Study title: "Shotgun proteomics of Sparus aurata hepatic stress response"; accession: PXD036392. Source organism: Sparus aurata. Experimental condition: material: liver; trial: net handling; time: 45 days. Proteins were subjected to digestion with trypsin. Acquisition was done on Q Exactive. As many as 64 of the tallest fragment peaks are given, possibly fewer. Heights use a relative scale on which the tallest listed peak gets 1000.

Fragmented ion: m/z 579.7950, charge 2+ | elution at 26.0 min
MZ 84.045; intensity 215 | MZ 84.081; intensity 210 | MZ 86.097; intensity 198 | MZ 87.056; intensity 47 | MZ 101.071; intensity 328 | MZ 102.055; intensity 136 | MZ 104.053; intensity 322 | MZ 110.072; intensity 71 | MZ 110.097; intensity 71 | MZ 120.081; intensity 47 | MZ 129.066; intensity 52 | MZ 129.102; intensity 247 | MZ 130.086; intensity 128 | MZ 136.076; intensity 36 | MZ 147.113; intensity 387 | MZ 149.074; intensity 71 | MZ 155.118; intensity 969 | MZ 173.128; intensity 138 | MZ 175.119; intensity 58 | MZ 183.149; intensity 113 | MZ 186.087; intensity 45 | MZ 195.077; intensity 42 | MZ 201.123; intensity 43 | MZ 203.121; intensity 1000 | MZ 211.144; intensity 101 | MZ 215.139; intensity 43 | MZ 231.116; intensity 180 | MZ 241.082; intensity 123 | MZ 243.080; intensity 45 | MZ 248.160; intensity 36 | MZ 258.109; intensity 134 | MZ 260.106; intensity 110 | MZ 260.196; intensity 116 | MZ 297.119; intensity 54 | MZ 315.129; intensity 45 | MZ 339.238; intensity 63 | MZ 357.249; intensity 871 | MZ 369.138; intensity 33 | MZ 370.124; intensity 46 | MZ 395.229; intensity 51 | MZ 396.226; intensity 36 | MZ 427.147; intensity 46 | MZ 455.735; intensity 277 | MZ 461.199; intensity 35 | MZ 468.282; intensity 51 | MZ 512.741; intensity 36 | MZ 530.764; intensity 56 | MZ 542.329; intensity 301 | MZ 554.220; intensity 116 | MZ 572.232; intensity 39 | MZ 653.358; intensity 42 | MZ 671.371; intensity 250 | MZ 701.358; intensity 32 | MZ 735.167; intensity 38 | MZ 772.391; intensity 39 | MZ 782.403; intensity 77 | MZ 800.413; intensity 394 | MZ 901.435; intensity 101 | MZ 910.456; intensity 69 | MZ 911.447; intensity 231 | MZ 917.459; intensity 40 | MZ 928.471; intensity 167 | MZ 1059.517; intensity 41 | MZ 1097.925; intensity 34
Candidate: VMQEEGQPLK 99%
PTMs: none; Mass error: +0.3 ppm; Observed mass: 1157.575 Da; Order not fixed by the main ion series: G6-Q7
Ions assigned: 147.113 (y1), 260.196 (y2), 357.249 (y3), 542.329 (y5), 671.371 (y6), 800.413 (y7), 928.471 (y8), 1059.517 (y9), 231.116 (b2), 129.102 (y1-H2O), 130.086 (y1-NH3), 339.238 (y3-H2O), 468.282 (y4-NH3), 653.358 (y6-H2O), 782.403 (y7-H2O), 910.456 (y8-H2O), 911.447 (y8-NH3), 455.735 (y8-H2O++), 203.121 (a2), 183.149 (internal PL-CO), 186.087 (internal GQ), 211.144 (internal PL), 258.109 (internal QE), 260.106 (internal MQ), 297.119 (internal EGQ-H2O), 315.129 (internal EGQ), 396.226 (internal GQPL), 84.045 (Imm-E-H2O), 84.081 (Imm-K-NH3), 86.097 (Imm-L/I), 101.071 (Imm-Q), 102.055 (Imm-E), 104.053 (Imm-M)